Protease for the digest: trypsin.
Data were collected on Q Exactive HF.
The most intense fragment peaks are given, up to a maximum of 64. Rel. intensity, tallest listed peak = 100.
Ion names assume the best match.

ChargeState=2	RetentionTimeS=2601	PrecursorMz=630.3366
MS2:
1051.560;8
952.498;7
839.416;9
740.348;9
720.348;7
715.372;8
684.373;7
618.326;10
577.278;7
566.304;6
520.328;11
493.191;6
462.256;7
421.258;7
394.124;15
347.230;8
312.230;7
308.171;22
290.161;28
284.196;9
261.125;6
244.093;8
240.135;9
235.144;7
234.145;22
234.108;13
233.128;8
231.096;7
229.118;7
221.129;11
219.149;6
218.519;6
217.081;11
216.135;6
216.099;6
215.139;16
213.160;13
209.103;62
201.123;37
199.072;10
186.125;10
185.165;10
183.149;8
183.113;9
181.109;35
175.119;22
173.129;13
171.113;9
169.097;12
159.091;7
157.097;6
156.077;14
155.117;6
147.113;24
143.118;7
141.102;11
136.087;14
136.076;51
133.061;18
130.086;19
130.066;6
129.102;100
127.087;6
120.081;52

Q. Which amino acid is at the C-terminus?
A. Residue: lysine (K).

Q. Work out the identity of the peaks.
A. 147.113 y1 +K; 234.145 y2 +S; 347.230 y3 +L; 462.256 y4 +D; 577.278 y5 +D; 740.348 y6 +Y; 839.416 y7 +V; 952.498 y8 +I; 1051.560 y9 +V; 209.103 b2 +HA; 308.171 b3 +V; 421.258 b4 +I; 520.328 b5 +V; 129.102 y1-H2O; 130.086 y1-NH3; 216.135 y2-H2O; 290.161 b3-H2O; 181.109 a2; 284.196 int(AVI); 312.230 int(VIV); 394.124 int(YDD); 493.191 int(VYDD); 136.076 imm Y

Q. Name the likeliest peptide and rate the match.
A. HAVIVYDDLSK
Est. probability: 99%

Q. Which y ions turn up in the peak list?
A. y1, y2, y3, y4, y5, y6, y7, y8 and y9.

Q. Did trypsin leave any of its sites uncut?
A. Missed sites: 0.